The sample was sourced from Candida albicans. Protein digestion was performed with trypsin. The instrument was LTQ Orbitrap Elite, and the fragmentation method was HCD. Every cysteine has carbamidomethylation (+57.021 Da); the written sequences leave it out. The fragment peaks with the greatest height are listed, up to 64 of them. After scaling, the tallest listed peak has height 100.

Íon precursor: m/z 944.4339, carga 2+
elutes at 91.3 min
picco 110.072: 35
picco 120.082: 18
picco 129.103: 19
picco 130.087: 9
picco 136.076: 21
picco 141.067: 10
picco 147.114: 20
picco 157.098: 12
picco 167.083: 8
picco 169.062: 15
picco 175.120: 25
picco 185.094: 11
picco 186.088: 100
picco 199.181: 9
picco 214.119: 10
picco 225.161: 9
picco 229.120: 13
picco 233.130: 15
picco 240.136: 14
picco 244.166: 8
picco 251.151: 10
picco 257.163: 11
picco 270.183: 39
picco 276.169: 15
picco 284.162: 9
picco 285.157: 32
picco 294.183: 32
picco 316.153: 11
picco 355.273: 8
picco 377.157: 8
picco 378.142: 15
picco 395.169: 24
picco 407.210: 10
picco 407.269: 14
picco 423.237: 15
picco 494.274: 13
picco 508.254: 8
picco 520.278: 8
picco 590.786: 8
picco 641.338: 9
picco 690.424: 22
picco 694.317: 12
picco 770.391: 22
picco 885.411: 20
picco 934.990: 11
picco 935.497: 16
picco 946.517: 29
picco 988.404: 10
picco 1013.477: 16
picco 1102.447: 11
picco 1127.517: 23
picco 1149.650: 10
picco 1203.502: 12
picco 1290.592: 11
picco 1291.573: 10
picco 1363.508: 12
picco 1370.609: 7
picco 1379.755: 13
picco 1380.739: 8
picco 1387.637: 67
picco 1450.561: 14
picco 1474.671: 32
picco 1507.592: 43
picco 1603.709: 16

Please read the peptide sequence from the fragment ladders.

Neutral mass 1886.853 Da (precursor m/z 944.4339, 2+).

Starting from water plus a proton (19.018), the y series reads from the C-terminus:
y1 175.120: +156.102 = R
y2 276.169: +101.049 = T
y3 423.237: +147.068 = F
y4 494.274: +71.037 = A
y5 641.338: +147.064 = F
y6 770.391: +129.053 = E
y7 885.411: +115.020 = D
y8 1013.477: +128.066 = Q
y9 1127.517: +114.040 = N
y10 1290.592: +163.075 = Y
y11 1387.637: +97.045 = P
y12 1474.671: +87.034 = S
y13 1603.709: +129.038 = E
How far from the last y ion to MH+? 284.15 = tentatively Q + R, order unknown

b ladder, read from the N-terminal end, beginning with a proton (1.007):
b2 186.088: +185.081 = tentatively A + N, or G + Q, order unknown
b3 285.157: +99.069 = V

The steps fix <gap 185.081>VESPYNQDEFAFTR, where a mass stands for residues that they leave open.

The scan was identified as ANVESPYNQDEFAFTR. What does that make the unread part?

185.081 = AN (calculated 185.080)
Whole peptide: calculated 1886.844 Da, measured 1886.853.

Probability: 99%
Peak labels: immonium F 120.082; immonium Y 136.076; int(SP-CO) 157.098; int(SP-H2O) 167.083; b2-NH3 169.062; y1 175.120; int(SP) 185.094; b2 186.088; int(NV) 214.119; int(VE) 229.120; a3 257.163; y2 276.169; b3 285.157; int(VES) 316.153; y3 423.237; y4 494.274; y5 641.338; y11^2 694.317; y6 770.391; y7 885.411; y8 1013.477; y9 1127.517; y10 1290.592; y11-NH3 1370.609; y11 1387.637; y12 1474.671; y13 1603.709
Another precursor seems to contribute: QEHLTEGSTLTPSVIFK/2 at m/z 944.00, with y1 147.114; y2 294.183; b3 395.169; y3 407.269; b4 508.254; y6 690.424; y13 1379.755